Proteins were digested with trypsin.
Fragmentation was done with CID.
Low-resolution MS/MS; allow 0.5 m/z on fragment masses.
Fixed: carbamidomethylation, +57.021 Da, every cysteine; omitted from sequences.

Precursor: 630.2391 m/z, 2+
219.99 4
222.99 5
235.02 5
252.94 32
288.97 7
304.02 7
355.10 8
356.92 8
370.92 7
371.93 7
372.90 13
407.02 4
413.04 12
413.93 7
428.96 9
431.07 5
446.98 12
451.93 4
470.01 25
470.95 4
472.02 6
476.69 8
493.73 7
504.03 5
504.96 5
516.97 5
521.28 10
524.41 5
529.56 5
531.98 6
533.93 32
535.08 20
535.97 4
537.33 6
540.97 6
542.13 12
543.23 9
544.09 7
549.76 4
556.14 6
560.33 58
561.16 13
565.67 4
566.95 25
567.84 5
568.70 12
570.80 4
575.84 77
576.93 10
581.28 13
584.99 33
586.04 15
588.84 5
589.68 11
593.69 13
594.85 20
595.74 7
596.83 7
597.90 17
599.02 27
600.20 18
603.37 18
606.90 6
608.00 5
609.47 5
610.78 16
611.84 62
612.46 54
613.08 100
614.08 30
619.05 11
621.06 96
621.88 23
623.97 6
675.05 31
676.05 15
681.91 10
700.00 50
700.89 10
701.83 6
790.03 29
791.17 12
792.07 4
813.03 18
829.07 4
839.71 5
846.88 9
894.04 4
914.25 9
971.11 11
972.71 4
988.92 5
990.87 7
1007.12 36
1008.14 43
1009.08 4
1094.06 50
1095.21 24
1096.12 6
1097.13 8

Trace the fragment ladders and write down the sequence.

Given a precursor m/z of 630.2391 and a charge of 2+, the neutral mass equals 1258.464 Da.

y series from the C-terminal end, starting value H2O + H+ (19.018):
y2 252.94: +233.92 = possibly A + Y, or F + S, or H + P, or M(+15.99) + S
y3 413.04: +160.10 = C(+57.02)
y4 470.01: +56.97 = G
y5 584.99: +114.98 = D
y6 700.00: +115.01 = D
y7 813.03: +113.03 = L/I
y8 914.25: +101.22 = T
y9 971.11: +56.86 = G
Last y ion to MH+: 288.36 = possibly C(+57.02) + K/Q

The b series is read from the N-terminus and starts from a proton (1.007):
b2 288.97: +287.96 = possibly C(+57.02) + K/Q
b4 446.98: +158.01 = possibly A + S, or G + T
b5 560.33: +113.35 = L/I
b6 675.05: +114.72 = D
b7 790.03: +114.98 = D
b9 1007.12: +217.09 = possibly C(+57.02) + G
b10 1094.06: +86.94 = S
Subtract the last b ion from the whole peptide (MH+, less water): 147.40 = tentatively F, or M(+15.99)

Sequence with mass gaps: <gap 287.96>GTLDDGCS<gap 147.40>. L is written for L/I.

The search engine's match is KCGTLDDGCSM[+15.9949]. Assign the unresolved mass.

Gap 287.96 -> KC[+57.0215] (288.126)
Gap 147.40 -> M[+15.9949] (147.035)
Total: 1258.463 Da calculated, 1258.464 Da from the precursor.

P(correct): 0.99
Fragment annotation: 252.94 -> y(2) | 413.04 -> y(3) | 470.01 -> y(4) | 584.99 -> y(5) | 700.00 -> y(6) | 813.03 -> y(7) | 914.25 -> y(8) | 971.11 -> y(9) | 288.97 -> b(2) | 446.98 -> b(4) | 560.33 -> b(5) | 675.05 -> b(6) | 790.03 -> b(7) | 1007.12 -> b(9) | 1094.06 -> b(10) | 451.93 -> y(4)-H2O | 566.95 -> y(5)-H2O | 681.91 -> y(6)-H2O | 428.96 -> b(4)-H2O | 542.13 -> b(5)-H2O | 621.06 -> precursor-H2O 2+ | 470.95 -> y(4) M+1 | 561.16 -> b(5) M+1 | 567.84 -> y(5)-H2O M+1 | 586.04 -> y(5) M+1 | 676.05 -> b(6) M+1 | 700.89 -> y(6) M+1 | 791.17 -> b(7) M+1 | 1095.21 -> b(10) M+1